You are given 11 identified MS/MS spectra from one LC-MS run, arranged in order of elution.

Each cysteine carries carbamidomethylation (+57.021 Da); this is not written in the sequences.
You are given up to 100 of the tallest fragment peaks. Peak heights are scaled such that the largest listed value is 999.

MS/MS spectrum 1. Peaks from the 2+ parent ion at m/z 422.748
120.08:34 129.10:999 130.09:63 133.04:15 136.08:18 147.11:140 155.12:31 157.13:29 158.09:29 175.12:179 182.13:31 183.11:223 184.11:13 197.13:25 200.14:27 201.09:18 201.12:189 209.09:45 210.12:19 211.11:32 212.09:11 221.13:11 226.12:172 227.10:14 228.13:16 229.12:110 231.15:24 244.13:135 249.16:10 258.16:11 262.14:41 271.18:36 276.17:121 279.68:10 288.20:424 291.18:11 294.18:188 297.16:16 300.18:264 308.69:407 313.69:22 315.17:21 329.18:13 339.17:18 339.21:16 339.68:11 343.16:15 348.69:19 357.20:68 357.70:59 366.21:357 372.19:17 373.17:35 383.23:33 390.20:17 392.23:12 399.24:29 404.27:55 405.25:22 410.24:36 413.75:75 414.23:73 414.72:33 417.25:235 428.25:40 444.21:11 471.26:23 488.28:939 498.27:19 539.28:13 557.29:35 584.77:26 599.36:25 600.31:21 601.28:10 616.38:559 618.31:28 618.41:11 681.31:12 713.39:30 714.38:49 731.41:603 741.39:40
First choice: LDKAEIR (high)
Monoisotopic mass: 843.4814 Da; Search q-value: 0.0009; Order taken from the database: none
Peak assignments:
y1 175.12
y2 288.20
y3 417.25
y4 488.28
y5 616.38
y5++ 308.69
y6 731.41
y6++ 366.21
b2 229.12
b4 428.25
b5 557.29
y1-NH3 158.09
y2-NH3 271.18
y3-H2O 399.24
y4-NH3 471.26
y5-NH3 599.36
y5-NH3++ 300.18
y6-H2O 713.39
y6-NH3 714.38
y6-H2O++ 357.20
y6-NH3++ 357.70
b2-H2O 211.11
b4-H2O 410.24
b5-H2O 539.28
a2 201.12
precursor-H2O++ 413.75
KA internal 200.14
AE internal 201.09
DK internal 244.13
DKA internal 315.17
KAE internal 329.18

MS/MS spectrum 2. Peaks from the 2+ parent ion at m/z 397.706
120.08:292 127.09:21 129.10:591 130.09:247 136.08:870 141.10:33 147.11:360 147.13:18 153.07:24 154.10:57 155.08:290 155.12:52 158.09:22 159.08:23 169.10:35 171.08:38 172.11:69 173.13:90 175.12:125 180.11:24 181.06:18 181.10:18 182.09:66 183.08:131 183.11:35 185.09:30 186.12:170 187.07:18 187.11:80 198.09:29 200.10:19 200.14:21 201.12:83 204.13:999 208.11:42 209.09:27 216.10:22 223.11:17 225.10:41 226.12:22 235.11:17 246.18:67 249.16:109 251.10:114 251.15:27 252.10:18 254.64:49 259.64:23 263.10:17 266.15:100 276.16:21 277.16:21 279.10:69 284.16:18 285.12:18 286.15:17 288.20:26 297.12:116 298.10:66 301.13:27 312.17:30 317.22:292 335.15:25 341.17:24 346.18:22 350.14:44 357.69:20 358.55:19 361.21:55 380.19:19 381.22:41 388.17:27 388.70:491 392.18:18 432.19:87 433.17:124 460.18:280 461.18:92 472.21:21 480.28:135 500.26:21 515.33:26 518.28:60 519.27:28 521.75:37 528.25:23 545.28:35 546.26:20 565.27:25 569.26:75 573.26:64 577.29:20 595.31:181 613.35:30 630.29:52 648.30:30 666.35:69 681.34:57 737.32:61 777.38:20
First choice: QADYIGK (high)
Monoisotopic mass: 793.3970 Da; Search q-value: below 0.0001; Order taken from the database: none
Peak assignments:
y1 147.11
y2 204.13
y3 317.22
y4 480.28
y5 595.31
y6 666.35
b2 200.10
b6 648.30
y1-H2O 129.10
y1-NH3 130.09
y2-H2O 186.12
y2-NH3 187.11
y5-H2O 577.29
b2-H2O 182.09
b2-NH3 183.08
b3-H2O 297.12
b3-NH3 298.10
b4-H2O 460.18
b5-H2O 573.26
b6-H2O 630.29
a2 172.11
precursor-H2O++ 388.70
AD-CO internal 159.08
AD internal 187.07
YI-CO internal 249.16
DY-CO internal 251.10
YI internal 277.16
DY internal 279.10
ADY internal 350.14
DYI internal 392.18
imm Y 136.08

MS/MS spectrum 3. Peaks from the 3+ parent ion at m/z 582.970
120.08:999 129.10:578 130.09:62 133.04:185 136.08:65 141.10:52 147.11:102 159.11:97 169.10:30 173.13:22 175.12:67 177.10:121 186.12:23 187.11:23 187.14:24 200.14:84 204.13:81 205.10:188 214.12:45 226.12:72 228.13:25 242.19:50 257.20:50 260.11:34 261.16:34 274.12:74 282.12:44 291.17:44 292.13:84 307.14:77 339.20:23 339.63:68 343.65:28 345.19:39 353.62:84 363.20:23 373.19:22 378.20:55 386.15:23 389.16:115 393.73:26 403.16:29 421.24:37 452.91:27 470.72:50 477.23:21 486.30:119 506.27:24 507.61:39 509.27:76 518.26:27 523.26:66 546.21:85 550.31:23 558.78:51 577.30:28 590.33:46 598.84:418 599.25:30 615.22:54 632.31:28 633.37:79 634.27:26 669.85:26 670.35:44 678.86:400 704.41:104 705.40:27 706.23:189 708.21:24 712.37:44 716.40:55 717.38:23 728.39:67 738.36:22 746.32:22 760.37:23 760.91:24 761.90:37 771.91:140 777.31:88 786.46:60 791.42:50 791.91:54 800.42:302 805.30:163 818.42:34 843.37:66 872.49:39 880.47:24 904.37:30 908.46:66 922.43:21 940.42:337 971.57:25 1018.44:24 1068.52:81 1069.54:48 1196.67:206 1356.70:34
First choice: FGSVCPQVRPLQSSGK (high)
Monoisotopic mass: 1745.8883 Da; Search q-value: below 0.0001; Order taken from the database: P6-Q7, P10-Q12
Peak assignments:
y1 147.11
y2 204.13
y3 291.17
y4 378.20
y7 716.40
y8 872.49
y9 971.57
y11 1196.67
y11++ 598.84
y12 1356.70
y12++ 678.86
y13++ 728.39
y14++ 771.91
y15++ 800.42
b2 205.10
b3 292.13
y1-H2O 129.10
y1-NH3 130.09
y2-H2O 186.12
y2-NH3 187.11
y11-NH3++ 590.33
y12-H2O++ 669.85
y15-H2O++ 791.42
b3-H2O 274.12
b4-H2O 373.19
a2 177.10
precursor-NH3+++ 577.30
QV-CO internal 200.14
PQ internal 226.12
QV internal 228.13
VC internal 260.11
PLQ internal 339.20
CPQ internal 386.15
imm F 120.08
imm C(cam) 133.04
y15-H2O++ iso1 791.91
Looks chimeric with: LDTHRDGLHAFPITR (3+, m/z 583.64): y1 175.12, y4 486.30, y5 633.37, y6 704.41, b6 738.36, b8 908.46

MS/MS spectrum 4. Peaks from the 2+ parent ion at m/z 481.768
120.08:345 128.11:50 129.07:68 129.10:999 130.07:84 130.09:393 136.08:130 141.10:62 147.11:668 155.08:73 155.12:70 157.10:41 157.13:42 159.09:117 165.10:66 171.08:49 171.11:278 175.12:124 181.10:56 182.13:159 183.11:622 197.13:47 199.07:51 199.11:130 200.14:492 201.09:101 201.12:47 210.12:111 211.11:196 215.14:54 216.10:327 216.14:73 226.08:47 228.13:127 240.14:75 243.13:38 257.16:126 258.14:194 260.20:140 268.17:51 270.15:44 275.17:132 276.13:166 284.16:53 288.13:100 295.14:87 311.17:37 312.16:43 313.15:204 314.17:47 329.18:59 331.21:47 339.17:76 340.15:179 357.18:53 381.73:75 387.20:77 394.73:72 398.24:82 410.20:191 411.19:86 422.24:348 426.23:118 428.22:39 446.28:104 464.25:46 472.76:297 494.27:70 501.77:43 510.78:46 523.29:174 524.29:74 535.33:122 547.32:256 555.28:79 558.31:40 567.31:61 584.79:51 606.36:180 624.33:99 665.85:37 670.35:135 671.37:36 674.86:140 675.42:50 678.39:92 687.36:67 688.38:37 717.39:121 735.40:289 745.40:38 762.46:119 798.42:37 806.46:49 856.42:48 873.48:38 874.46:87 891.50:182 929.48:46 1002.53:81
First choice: QVEAIFQK (high)
Monoisotopic mass: 961.5233 Da; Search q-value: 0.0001; Order taken from the database: Q1-V2
Peak assignments:
y1 147.11
y2 275.17
y3 422.24
y4 535.33
y4++ 268.17
y5 606.36
y6 735.40
b2 228.13
b3 357.18
b4 428.22
y1-H2O 129.10
y1-NH3 130.09
y2-H2O 257.16
y2-NH3 258.14
y6-H2O 717.39
b2-H2O 210.12
b2-NH3 211.11
b3-H2O 339.17
b3-NH3 340.15
b4-H2O 410.20
b4-NH3 411.19
b5-H2O 523.29
b6-H2O 670.35
b7-H2O 798.42
a2 200.14
a3 329.18
precursor-H2O++ 472.76
EAI internal 314.17
imm F 120.08
Looks chimeric with: GVQAIYGVR (2+, m/z 481.77): b2 157.10, y1 175.12, y3 331.21, y4 494.27, y6 678.39, y7 806.46

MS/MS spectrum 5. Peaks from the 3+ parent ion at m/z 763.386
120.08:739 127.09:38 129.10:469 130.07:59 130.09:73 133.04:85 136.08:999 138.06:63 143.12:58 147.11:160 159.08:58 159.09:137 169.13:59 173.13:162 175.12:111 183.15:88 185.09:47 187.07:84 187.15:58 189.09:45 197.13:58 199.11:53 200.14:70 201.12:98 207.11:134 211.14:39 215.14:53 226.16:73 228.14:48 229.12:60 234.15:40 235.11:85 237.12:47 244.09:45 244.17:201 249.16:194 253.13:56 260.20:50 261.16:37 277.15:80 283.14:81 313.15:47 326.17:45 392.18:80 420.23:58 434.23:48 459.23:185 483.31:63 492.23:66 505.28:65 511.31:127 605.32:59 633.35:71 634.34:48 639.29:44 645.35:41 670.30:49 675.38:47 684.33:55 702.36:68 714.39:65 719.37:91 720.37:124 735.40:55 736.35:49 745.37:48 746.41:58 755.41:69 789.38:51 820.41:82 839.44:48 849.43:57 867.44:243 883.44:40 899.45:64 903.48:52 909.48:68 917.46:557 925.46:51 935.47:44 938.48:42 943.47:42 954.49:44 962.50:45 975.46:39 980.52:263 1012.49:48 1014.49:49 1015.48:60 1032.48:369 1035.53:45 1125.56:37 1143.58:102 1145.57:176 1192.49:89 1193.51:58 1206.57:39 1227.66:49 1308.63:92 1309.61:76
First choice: SFAKAQSFIYIDPTNIEESK (high)
Monoisotopic mass: 2287.1372 Da; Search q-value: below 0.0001; Order taken from the database: S1-F2, A3-A5
Peak assignments:
y1 147.11
y2 234.15
y4 492.23
y5 605.32
y6 719.37
y7 820.41
y8 917.46
y8++ 459.23
y9 1032.48
y10 1145.57
y11 1308.63
b2 235.11
b5 505.28
b6 633.35
b7 720.37
b8 867.44
b8++ 434.23
b9 980.52
b10 1143.58
y1-H2O 129.10
y1-NH3 130.09
y8-H2O 899.45
y9-H2O 1014.49
y15-H2O++ 883.44
b7-H2O 702.36
b8-H2O 849.43
b9-H2O 962.50
b10-H2O 1125.56
b17-H2O++ 954.49
a2 207.11
a8 839.44
PT internal 199.11
AK internal 200.14
ID-CO internal 201.12
NI internal 228.14
ID internal 229.12
IY-CO internal 249.16
FI internal 261.16
IY internal 277.15
PTN internal 313.15
IDP internal 326.17
YID internal 392.18
imm F 120.08
imm Y 136.08

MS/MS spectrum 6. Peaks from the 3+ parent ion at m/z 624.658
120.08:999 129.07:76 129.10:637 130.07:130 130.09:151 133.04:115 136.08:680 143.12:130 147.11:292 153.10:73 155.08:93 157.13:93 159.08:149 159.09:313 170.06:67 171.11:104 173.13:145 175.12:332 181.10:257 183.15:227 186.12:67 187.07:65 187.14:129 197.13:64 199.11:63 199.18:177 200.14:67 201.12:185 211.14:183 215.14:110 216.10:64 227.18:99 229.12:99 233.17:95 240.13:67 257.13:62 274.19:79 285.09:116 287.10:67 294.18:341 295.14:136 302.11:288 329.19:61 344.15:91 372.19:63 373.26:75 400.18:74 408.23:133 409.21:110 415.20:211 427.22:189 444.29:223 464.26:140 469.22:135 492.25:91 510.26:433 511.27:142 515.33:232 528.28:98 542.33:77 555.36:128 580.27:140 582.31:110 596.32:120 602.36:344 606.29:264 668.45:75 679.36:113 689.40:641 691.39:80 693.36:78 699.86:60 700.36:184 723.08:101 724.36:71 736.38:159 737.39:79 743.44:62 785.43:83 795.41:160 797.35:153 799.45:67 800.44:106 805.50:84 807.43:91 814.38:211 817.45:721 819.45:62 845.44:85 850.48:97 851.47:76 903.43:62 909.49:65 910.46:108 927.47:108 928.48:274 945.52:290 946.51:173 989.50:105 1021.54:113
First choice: WDLLGDNIQQSSAAVVR (high)
Monoisotopic mass: 1870.9537 Da; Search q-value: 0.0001; Order taken from the database: W1-D2, G5-N7
Peak assignments:
y1 175.12
y2 274.19
y3 373.26
y4 444.29
y5 515.33
y6 602.36
y7 689.40
y8 817.45
y9 945.52
b2 302.11
b3 415.20
b4 528.28
b7 814.38
b8 927.47
y8-H2O 799.45
y8-NH3 800.44
y9-NH3 928.48
y9-H2O++ 464.26
b7-NH3 797.35
GDN internal 287.10
imm W 159.09

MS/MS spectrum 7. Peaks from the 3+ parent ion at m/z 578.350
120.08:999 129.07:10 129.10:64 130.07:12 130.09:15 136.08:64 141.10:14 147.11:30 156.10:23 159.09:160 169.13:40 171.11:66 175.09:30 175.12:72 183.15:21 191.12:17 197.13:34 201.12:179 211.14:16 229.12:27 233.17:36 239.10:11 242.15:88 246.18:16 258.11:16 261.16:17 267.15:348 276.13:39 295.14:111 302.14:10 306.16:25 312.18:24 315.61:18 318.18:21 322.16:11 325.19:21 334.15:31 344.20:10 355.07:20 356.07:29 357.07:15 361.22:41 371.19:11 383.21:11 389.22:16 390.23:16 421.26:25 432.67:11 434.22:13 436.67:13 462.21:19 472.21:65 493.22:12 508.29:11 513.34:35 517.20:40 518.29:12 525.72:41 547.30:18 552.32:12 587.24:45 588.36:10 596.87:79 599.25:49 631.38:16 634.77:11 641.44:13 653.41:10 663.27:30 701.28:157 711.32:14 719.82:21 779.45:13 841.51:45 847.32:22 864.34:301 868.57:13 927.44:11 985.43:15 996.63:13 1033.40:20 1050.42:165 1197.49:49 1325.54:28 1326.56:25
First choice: IKYIFNIPLIQSVGK (fairly high)
Monoisotopic mass: 1732.0287 Da; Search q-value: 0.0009; Order taken from the database: I1-I7, P8-L9, Q11-G14
Peak assignments:
y1 147.11
y5 518.29
y6 631.38
y8 841.51
y8++ 421.26
y1-H2O 129.10
y1-NH3 130.09
NIP internal 325.19
KYIF internal 552.32
imm F 120.08
imm Y 136.08
Looks chimeric with: FFLGAFWYNDCHR (3+, m/z 578.26): y1 175.12, b2 295.14, y2 312.18, y3 472.21, y4 587.24, y5 701.28, y6 864.34, y7 1050.42, y8 1197.49, y10 1325.54

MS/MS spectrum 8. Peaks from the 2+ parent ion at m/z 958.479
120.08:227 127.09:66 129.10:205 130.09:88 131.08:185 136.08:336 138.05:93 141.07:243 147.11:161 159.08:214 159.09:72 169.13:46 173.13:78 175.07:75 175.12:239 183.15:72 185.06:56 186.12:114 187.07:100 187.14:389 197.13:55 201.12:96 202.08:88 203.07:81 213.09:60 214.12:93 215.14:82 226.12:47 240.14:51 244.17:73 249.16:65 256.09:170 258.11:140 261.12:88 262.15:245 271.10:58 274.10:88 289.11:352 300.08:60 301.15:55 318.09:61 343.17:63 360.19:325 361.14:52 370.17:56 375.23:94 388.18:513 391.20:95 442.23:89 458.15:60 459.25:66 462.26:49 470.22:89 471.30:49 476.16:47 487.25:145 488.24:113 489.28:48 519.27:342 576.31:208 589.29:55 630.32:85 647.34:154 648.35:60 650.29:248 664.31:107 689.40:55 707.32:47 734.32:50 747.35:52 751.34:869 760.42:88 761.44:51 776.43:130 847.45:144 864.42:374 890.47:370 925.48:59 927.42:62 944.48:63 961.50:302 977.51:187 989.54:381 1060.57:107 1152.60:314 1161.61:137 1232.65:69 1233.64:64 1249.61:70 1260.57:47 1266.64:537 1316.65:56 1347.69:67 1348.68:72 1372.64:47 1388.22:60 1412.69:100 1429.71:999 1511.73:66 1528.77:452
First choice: SSNVVYNYVNSISNSLR (high)
Monoisotopic mass: 1914.9436 Da; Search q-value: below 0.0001; Order taken from the database: N14-L16
Peak assignments:
y1 175.12
y4 489.28
y5 576.31
y6 689.40
y7 776.43
y8 890.47
y9 989.54
y10 1152.60
y11 1266.64
y12 1429.71
y13 1528.77
b2 175.07
b3 289.11
b4 388.18
b5 487.25
b8 927.42
y11-NH3 1249.61
y12-NH3 1412.69
b3-H2O 271.10
b4-H2O 370.17
b5-NH3 470.22
a3 261.12
a4 360.19
a5 459.25
SNV internal 301.15
imm Y 136.08

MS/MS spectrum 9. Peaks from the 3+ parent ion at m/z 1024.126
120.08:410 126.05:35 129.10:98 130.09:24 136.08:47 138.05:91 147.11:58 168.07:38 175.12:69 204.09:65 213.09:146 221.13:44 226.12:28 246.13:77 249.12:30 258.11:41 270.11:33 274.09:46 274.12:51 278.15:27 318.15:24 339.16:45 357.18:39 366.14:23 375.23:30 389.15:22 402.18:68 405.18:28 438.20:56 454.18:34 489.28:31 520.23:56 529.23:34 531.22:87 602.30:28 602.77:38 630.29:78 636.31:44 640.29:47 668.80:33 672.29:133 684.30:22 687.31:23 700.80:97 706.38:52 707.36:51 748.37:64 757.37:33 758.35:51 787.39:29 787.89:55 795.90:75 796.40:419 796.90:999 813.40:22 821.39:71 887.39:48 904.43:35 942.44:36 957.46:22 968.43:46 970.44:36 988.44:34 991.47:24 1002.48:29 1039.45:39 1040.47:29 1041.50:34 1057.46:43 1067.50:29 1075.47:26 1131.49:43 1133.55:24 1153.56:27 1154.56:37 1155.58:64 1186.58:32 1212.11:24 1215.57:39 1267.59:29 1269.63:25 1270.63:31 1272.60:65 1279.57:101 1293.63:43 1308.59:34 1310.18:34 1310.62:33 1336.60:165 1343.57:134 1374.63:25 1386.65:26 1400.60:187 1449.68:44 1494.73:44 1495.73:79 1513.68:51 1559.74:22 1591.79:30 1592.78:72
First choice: CLQEVGAETSFSTFLGPDYM(ox)NAM(ox)NSLR (high)
Monoisotopic mass: 3069.3518 Da; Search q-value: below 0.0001; Order taken from the database: C1-L2, F11-F14, P17-D18, N21-A22, S25-L26
Peak assignments:
y1 175.12
y3 375.23
y4 489.28
y5 636.31
y7 821.39
y8 968.43
y9 1131.49
y11 1343.57
y11++ 672.29
y12 1400.60
y12++ 700.80
y13 1513.68
b2 274.12
b3 402.18
b4 531.22
b5 630.29
b6 687.31
b7 758.35
b8 887.39
b9 988.44
b10 1075.47
y8-CH4SO 904.43
y9-CH4SO 1067.50
y11-CH4SO 1279.57
y11-CH4SO++ 640.29
y12-CH4SO 1336.60
y12-CH4SO++ 668.80
y13-CH4SO 1449.68
b10-H2O 1057.46
a2 246.13
a5 602.30
GAE internal 258.11
GPD internal 270.11
QEV internal 357.18
imm F 120.08
imm Y 136.08

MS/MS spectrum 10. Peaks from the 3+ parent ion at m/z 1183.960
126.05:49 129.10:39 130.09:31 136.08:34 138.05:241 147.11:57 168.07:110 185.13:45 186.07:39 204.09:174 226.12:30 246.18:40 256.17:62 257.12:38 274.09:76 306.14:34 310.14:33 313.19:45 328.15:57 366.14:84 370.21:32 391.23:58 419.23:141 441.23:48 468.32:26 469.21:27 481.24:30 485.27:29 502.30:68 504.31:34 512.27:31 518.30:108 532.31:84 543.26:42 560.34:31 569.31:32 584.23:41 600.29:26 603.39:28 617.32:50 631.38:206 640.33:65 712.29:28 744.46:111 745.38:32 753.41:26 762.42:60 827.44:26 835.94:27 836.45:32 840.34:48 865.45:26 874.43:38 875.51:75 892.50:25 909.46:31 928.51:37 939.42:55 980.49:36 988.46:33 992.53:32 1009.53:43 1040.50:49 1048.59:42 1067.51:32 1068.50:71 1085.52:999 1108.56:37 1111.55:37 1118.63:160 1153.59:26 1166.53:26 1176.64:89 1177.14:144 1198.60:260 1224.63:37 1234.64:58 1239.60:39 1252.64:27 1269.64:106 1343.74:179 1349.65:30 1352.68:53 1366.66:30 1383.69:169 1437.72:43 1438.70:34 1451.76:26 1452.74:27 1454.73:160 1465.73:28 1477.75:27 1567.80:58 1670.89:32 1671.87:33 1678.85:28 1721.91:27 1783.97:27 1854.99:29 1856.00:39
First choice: IAAYLVLMKDPQPTELAQLANALPNEQDQQVK (high)
Monoisotopic mass: 3548.8549 Da; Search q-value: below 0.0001; Order taken from the database: I1-A2, K9-D10, P11-Q12, P13-E15
Peak assignments:
y1 147.11
y2 246.18
y4 502.30
y5 617.32
y6 745.38
y7 874.43
y8 988.46
y9 1085.52
y9++ 543.26
y10 1198.60
y11 1269.64
y12 1383.69
y13 1454.73
y14 1567.80
b2 185.13
b3 256.17
b4 419.23
b5 532.31
b6 631.38
b7 744.46
b8 875.51
b10 1118.63
b12 1343.74
b15 1670.89
b15++ 835.94
b16 1783.97
b17 1854.99
b19++ 1048.59
b22++ 1176.64
y1-H2O 129.10
y1-NH3 130.09
y4-NH3 485.27
y9-H2O 1067.51
y9-NH3 1068.50
y12-NH3 1366.66
y15-NH3 1678.85
b14-H2O++ 762.42
b15-NH3++ 827.44
a4 391.23
a6 603.39
PQ internal 226.12
QQ internal 257.12
AAY internal 306.14
PTE-H2O internal 310.14
LAQ internal 313.19
PTE internal 328.15
LANA internal 370.21
PTEL internal 441.23
PNEQ internal 469.21
PTELA internal 512.27
PNEQD internal 584.23
PTELAQ internal 640.33
PNEQDQ internal 712.29
imm Y 136.08
b15++ iso1 836.45
b22++ iso1 1177.14
b17 iso1 1856.00

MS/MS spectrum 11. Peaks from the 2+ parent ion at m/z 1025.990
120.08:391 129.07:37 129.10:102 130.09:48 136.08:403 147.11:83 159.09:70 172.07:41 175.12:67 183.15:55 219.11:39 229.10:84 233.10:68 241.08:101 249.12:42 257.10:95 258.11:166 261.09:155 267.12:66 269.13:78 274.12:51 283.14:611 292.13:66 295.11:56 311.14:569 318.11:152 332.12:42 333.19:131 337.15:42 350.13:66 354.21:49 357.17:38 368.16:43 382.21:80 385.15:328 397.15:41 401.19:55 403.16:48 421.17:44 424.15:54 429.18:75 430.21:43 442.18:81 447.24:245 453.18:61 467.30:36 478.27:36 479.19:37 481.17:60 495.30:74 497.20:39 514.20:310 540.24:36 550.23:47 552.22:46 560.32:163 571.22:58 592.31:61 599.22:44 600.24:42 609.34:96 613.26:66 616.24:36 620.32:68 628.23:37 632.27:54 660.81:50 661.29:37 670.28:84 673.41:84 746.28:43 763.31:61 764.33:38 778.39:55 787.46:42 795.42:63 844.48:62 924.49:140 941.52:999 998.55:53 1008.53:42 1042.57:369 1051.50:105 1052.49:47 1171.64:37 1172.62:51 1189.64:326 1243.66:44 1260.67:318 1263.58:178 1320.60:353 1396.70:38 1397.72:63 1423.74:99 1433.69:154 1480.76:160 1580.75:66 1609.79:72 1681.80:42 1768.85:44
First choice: FYMEGYAFTPGNLLNWK (high)
Monoisotopic mass: 2049.9659 Da; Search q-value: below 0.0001; Order taken from the database: F1-Y2, P10-N12
Peak assignments:
y1 147.11
y2 333.19
y3 447.24
y4 560.32
y5 673.41
y8 941.52
y9 1042.57
y10 1189.64
y11 1260.67
y12 1423.74
y13 1480.76
y14 1609.79
b2 311.14
b3 442.18
b4 571.22
y1-H2O 129.10
y1-NH3 130.09
y3-NH3 430.21
y8-NH3 924.49
a2 283.14
GN internal 172.07
AF internal 219.11
ME-CO internal 233.10
FT internal 249.12
ME internal 261.09
YM-CO internal 267.12
PGN internal 269.13
GYA internal 292.13
YM internal 295.11
EGY-H2O internal 332.12
EGY internal 350.13
EGYA internal 421.17
YME internal 424.15
YMEG internal 481.17
PGNLL internal 495.30
PGNLLN internal 609.34
imm F 120.08
imm Y 136.08
imm W 159.09

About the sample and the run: The analysed material came from Dicentrarchus labrax. The protease here was trypsin. Acquisition instrument: Orbitrap Exploris 480.